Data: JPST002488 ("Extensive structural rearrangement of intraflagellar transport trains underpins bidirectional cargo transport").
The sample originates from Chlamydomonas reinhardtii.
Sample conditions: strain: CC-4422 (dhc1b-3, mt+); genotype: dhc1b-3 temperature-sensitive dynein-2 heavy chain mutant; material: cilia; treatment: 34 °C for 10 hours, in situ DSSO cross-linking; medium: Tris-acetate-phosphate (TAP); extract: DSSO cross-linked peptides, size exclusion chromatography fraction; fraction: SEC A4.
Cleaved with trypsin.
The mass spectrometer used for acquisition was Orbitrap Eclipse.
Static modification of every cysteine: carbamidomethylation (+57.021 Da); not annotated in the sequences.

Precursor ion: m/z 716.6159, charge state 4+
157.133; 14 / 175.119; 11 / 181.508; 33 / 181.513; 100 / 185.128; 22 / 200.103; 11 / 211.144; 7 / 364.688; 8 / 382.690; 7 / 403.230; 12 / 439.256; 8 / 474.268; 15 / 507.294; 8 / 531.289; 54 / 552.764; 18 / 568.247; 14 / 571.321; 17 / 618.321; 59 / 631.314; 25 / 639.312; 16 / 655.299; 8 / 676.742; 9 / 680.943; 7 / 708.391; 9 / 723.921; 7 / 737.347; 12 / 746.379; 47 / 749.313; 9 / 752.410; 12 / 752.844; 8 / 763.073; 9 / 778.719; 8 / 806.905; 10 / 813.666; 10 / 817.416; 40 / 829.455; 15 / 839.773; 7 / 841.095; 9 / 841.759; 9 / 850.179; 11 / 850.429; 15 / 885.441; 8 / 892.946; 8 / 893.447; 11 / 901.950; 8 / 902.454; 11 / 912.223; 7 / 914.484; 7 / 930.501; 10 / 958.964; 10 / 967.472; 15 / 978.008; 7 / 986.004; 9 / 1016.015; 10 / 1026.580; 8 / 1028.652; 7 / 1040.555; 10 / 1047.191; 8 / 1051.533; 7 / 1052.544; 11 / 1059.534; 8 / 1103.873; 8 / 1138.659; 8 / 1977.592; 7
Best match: AKTPFGQVPVLEFEDGSMLAQSGAIDR
Match confidence: 0.90
Modifications: none
Chemical formula: C126H199N33O41S
Monoisotopic mass: 2862.4222 Da
Precursor error: +4.3 ppm
Protein: Uncharacterized protein (CHLRE_16g682725v5, A8JBB4)
Protein positions: 43-69
Taxon: Chlamydomonas reinhardtii
Order not fixed by the main ion series: A1-V8, P9-L11, E12-S17, I25-D26
Peak identities:
618.321,y6
531.289,y5
746.379,y7
817.416,y8
829.455,b8
474.268,y4
967.472,b18^2
403.230,y3
902.454,b17^2 M+1
175.119,y1
893.447,b17-NH3^2
958.964,b18-NH3^2
930.501,y9
364.688,y7-H2O^2
439.256,internal PVLE
1059.534,b20^2
1138.659,b11
892.946,b17-H2O^2
901.950,b17^2